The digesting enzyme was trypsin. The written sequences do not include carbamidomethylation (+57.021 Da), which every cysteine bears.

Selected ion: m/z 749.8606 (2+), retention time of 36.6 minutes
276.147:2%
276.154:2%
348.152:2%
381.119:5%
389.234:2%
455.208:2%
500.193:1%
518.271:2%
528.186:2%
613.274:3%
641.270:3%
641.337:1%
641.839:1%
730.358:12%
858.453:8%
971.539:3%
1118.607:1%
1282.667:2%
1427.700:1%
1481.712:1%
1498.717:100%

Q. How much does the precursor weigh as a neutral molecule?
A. Mass (neutral) 1497.707 Da, computed as (m/z − 1.00728) × 2.

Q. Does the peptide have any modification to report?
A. No, none to report.

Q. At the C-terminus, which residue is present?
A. Lysine, i.e. K.

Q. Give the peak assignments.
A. 276.154 = y2 | 389.234 = y3 | 518.271 = y4 | 730.358 = y6 | 858.453 = y7 | 971.539 = y8 | 1118.607 = y9 | 641.337 = y10^2+ | 381.119 = b3 | 528.186 = b4 | 641.270 = b5 | 500.193 = a4 | 613.274 = a5 | 1498.717 = p | 455.208 = int. PDEL | 641.839 = y10^2+ M+1

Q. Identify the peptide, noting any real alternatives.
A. GCYFLKPDELEK
Confidence: 99%